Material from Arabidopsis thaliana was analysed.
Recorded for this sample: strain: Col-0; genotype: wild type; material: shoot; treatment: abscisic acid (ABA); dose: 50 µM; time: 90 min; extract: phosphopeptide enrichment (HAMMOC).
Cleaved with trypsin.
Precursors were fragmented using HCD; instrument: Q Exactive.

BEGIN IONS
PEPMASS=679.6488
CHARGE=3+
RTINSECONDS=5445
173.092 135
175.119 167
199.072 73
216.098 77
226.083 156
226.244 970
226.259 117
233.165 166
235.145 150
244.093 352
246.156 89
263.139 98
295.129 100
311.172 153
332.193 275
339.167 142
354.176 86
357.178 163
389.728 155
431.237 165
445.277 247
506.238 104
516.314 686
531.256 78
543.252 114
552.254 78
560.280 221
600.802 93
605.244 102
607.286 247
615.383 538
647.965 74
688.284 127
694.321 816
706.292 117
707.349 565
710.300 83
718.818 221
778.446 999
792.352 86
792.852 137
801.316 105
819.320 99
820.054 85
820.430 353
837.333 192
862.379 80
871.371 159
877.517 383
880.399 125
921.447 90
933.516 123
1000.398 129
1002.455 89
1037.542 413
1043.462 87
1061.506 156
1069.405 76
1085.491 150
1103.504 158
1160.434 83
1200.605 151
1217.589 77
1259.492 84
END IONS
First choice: ATSESETMYC[Carbamidomethyl]VYVAIGQK (99%)
PTMs: carbamidomethylation on C10 | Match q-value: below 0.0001 | Residues the ladder does not order: A1-T2, S3-E6, G16-K18
Matched peaks: {"332.193": "y3", "445.277": "y4", "516.314": "y5", "615.383": "y6", "778.446": "y7", "389.728": "y7++", "877.517": "y8", "1037.542": "y9", "1200.605": "y10", "600.802": "y10++", "173.092": "b2", "605.244": "b6", "706.292": "b7", "837.333": "b8", "1000.398": "b9", "1160.434": "b10", "1259.492": "b11", "880.399": "y15-H2O++", "688.284": "b7-H2O", "819.320": "b8-H2O"}